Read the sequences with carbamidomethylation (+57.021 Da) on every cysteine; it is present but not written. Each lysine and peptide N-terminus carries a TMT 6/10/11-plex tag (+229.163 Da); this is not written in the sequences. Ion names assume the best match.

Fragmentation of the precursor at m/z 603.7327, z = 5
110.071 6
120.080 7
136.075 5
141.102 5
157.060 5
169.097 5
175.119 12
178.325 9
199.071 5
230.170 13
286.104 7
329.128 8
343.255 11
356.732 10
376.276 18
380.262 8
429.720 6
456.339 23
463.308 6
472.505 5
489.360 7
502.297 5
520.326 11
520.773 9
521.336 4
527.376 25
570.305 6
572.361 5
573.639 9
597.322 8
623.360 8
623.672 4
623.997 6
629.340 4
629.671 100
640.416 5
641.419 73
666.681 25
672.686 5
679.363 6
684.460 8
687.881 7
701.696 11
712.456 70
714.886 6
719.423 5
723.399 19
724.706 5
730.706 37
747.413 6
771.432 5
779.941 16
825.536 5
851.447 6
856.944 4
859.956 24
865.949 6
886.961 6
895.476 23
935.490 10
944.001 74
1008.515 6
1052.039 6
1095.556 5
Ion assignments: y1 = 175.119, y4^2+ = 380.262, y6^2+ = 502.297, y8^2+ = 623.360, y9^2+ = 687.881, y10^2+ = 723.399, y11^2+ = 779.941, y12^2+ = 859.956, y12^3+ = 573.639, y13^2+ = 895.476, y13^3+ = 597.322, y14^2+ = 944.001, y14^3+ = 629.671, y15^2+ = 1008.515, y15^3+ = 672.686, y16^2+ = 1052.039, y16^3+ = 701.696, y17^2+ = 1095.556, y17^3+ = 730.706, b1 = 343.255, b2 = 456.339, b3 = 527.376, b4 = 641.419, b5 = 712.456, b6 = 825.536, y9-17^2+ = 679.363, y10-17^2+ = 714.886, y11-17^2+ = 771.432, y12-17^2+ = 851.447, y13-17^2+ = 886.961, y14-17^2+ = 935.490, a5 = 684.460, PA-28 internal = 141.102, PA internal = 169.097, PAC internal = 329.128, cleaved tag = 230.170
Call: IIANALSSEPACLAEIEEDKARR (99%)
Mass error: -0.0 ppm | Cleavages seen: 18 of 22 | Protein match: DNA-dependent protein kinase catalytic subunit (PRKDC, P78527) | Residues: 3336-3358 | Organism: Homo sapiens | Precursor neutral mass: 3013.627 Da | Order not fixed by the main ion series: I16-E17, E18-D19, K20-R22

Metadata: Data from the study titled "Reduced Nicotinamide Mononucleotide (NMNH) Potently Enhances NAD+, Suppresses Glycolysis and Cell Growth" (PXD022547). The specimen is from Homo sapiens. enzyme=trypsin. Run on Orbitrap Fusion Lumos, fragmented with HCD.